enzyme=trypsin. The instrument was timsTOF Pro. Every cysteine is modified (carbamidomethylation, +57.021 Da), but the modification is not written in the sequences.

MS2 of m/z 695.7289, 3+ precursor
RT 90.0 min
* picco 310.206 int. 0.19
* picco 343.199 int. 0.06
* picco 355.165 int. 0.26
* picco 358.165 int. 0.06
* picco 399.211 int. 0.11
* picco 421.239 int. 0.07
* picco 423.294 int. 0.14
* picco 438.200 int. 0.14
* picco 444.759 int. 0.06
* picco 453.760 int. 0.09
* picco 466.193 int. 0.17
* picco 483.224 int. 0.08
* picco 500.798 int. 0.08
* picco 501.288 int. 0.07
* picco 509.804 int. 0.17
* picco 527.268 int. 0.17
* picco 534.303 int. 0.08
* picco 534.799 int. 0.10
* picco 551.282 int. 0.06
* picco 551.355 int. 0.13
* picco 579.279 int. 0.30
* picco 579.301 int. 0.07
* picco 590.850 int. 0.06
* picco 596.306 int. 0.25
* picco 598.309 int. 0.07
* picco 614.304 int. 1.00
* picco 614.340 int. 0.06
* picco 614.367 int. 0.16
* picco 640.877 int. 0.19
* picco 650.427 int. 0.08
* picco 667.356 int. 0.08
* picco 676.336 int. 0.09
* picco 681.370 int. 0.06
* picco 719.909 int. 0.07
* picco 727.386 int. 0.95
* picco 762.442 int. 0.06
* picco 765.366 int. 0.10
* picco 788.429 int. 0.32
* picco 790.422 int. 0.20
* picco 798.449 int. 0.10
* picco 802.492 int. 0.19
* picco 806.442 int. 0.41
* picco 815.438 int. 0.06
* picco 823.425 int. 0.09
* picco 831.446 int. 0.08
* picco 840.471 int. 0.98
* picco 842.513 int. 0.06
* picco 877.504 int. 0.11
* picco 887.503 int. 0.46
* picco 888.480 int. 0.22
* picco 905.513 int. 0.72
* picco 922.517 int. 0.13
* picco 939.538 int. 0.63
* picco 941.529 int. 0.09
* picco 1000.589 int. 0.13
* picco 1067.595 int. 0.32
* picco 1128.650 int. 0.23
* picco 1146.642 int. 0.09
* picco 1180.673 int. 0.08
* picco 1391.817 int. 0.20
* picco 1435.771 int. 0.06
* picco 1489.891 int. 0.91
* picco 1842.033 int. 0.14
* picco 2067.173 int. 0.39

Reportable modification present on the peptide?
No, there is none to report.

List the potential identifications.
QPEQLPIVLQVLLSQSHR, probability 99%

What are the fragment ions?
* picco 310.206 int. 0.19 n/a
* picco 343.199 int. 0.06 n/a
* picco 355.165 int. 0.26 b3
* picco 358.165 int. 0.06 n/a
* picco 399.211 int. 0.11 y3
* picco 421.239 int. 0.07 n/a
* picco 423.294 int. 0.14 n/a
* picco 438.200 int. 0.14 n/a
* picco 444.759 int. 0.06 n/a
* picco 453.760 int. 0.09 n/a
* picco 466.193 int. 0.17 b4-NH3
* picco 483.224 int. 0.08 b4
* picco 500.798 int. 0.08 n/a
* picco 501.288 int. 0.07 n/a
* picco 509.804 int. 0.17 n/a
* picco 527.268 int. 0.17 y4
* picco 534.303 int. 0.08 y9^2+
* picco 534.799 int. 0.10 n/a
* picco 551.282 int. 0.06 n/a
* picco 551.355 int. 0.13 int(PIVLQ)
* picco 579.279 int. 0.30 b5-NH3
* picco 579.301 int. 0.07 n/a
* picco 590.850 int. 0.06 y10^2+
* picco 596.306 int. 0.25 b5
* picco 598.309 int. 0.07 n/a
* picco 614.304 int. 1.00 y5
* picco 614.340 int. 0.06 n/a
* picco 614.367 int. 0.16 n/a
* picco 640.877 int. 0.19 n/a
* picco 650.427 int. 0.08 int(PIVLQV)
* picco 667.356 int. 0.08 n/a
* picco 676.336 int. 0.09 b6-NH3
* picco 681.370 int. 0.06 n/a
* picco 719.909 int. 0.07 n/a
* picco 727.386 int. 0.95 y6
* picco 762.442 int. 0.06 n/a
* picco 765.366 int. 0.10 n/a
* picco 788.429 int. 0.32 b7-H2O
* picco 790.422 int. 0.20 n/a
* picco 798.449 int. 0.10 n/a
* picco 802.492 int. 0.19 n/a
* picco 806.442 int. 0.41 b7
* picco 815.438 int. 0.06 n/a
* picco 823.425 int. 0.09 n/a
* picco 831.446 int. 0.08 n/a
* picco 840.471 int. 0.98 y7
* picco 842.513 int. 0.06 n/a
* picco 877.504 int. 0.11 n/a
* picco 887.503 int. 0.46 b8-H2O
* picco 888.480 int. 0.22 b8-NH3
* picco 905.513 int. 0.72 b8
* picco 922.517 int. 0.13 y8-NH3
* picco 939.538 int. 0.63 y8
* picco 941.529 int. 0.09 n/a
* picco 1000.589 int. 0.13 b9-H2O
* picco 1067.595 int. 0.32 y9
* picco 1128.650 int. 0.23 b10-H2O
* picco 1146.642 int. 0.09 b10
* picco 1180.673 int. 0.08 y10
* picco 1391.817 int. 0.20 n/a
* picco 1435.771 int. 0.06 n/a
* picco 1489.891 int. 0.91 y13
* picco 1842.033 int. 0.14 n/a
* picco 2067.173 int. 0.39 n/a

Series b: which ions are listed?
b3, b4, b5, b7, b8 and b10.

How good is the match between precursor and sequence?
With a calculated m/z of 695.7320, the error comes to -4.5 ppm.

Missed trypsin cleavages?
No, none.

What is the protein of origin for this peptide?
Raptor N-terminal CASPase-like domain-containing protein (XAT740_LOCUS31476, A0A815HFU7, Adineta ricciae), residues 550 to 567 (shared; other genes: 12).